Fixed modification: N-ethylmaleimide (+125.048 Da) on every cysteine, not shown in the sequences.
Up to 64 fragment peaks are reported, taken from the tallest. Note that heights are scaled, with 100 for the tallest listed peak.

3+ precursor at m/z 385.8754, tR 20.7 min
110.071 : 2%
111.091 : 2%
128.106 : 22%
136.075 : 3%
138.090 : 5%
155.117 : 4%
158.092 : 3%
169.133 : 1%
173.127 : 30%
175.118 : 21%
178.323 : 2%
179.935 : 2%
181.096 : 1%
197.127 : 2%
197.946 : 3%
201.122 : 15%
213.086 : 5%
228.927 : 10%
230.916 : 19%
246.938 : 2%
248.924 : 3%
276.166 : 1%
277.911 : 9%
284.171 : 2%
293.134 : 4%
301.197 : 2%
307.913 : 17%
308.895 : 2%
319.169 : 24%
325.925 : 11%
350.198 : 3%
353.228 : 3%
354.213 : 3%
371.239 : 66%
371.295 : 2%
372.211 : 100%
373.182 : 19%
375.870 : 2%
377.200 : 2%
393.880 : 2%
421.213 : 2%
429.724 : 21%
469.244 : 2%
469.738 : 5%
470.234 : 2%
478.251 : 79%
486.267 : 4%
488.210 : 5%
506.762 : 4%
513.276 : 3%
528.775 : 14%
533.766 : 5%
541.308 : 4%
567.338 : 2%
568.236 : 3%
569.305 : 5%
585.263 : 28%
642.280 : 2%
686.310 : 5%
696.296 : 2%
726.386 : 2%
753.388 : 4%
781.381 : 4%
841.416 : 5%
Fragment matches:
175.118,y1
371.239,y3
486.267,y4
372.211,y6++
429.724,y7++
478.251,y8++
319.169,y8+++
528.775,y9++
201.122,b2
158.092,y1-NH3
353.228,y3-H2O
354.213,y3-NH3
469.244,y4-NH3
726.386,y6-NH3
841.416,y7-NH3
421.213,y7-NH3++
469.738,y8-NH3++
173.127,a2
169.133,internal PV-CO
197.127,internal PV
213.086,internal PD
373.182,internal DTR
470.234,internal PDTR
488.210,internal DTRD
585.263,internal PDTRD
Putative peptide: VTPDTRDPVR (prob. 99%)
Modifications: none
Precursor mass error: -0.0 ppm
Matched intensity: 72%
Bond coverage: 7 of 9
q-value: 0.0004

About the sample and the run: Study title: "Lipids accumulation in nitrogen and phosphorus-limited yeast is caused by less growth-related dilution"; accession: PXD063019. Organisms in this study: Yarrowia lipolytica and Rhodotorula toruloides. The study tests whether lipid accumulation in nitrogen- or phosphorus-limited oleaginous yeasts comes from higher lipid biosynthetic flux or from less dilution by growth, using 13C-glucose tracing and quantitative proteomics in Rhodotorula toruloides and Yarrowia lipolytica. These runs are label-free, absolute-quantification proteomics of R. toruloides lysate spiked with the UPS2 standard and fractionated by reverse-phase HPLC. Proteins were digested with trypsin. Dissociation method: HCD.